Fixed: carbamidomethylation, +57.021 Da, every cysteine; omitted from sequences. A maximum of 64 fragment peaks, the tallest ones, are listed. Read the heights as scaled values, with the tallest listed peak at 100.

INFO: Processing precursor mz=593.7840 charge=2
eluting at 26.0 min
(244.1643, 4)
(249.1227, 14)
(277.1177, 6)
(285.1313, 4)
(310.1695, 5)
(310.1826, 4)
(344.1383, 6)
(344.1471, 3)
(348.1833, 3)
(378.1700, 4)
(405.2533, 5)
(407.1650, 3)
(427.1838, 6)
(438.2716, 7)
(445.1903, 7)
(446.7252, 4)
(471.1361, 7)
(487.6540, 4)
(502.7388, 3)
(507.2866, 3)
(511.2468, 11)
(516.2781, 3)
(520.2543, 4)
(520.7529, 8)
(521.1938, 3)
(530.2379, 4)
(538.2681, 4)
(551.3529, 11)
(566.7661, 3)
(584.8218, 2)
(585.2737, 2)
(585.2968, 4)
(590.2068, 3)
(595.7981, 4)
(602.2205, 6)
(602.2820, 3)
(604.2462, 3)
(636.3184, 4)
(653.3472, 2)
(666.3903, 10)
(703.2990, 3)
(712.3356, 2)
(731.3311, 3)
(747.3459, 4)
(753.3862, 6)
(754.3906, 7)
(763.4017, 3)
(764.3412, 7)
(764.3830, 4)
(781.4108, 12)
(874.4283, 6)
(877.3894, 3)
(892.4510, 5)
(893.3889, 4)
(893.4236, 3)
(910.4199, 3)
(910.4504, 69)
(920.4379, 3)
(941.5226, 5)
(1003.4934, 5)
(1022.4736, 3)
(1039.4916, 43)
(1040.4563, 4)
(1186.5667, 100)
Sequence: FEEDDLKYK
Reliability: 99%
Mods: none; Elemental formula: C54H79N11O19; Calculated mass: 1185.5554 Da; Error: -1.6 ppm; Matched intensity: 65%; Bond coverage: 8 of 8; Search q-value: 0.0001; Protein's organism: Flavobacterium johnsoniae; Residues whose order the peaks leave open: none
Interpreted peaks: 249.1227 a2; 277.1177 b2; 344.1471 internal DDL; 378.1700 a3; 438.2716 y3; 446.7252 y7-H2O++; 511.2468 y8-H2O++; 520.2543 y8++; 521.1938 b4; 551.3529 y4; 585.2737 p-NH3++; 666.3903 y5; 763.4017 y6-H2O; 764.3830 y6-NH3; 781.4108 y6; 877.3894 b7; 892.4510 y7-H2O; 893.4236 y7-NH3; 910.4504 y7; 1022.4736 y8-NH3; 1039.4916 y8; 1040.4563 b8; 1186.5667 p

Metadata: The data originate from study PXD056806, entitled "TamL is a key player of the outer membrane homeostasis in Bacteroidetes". organism=Flavobacterium johnsoniae. Protease used: trypsin. Instrument | timsTOF Pro.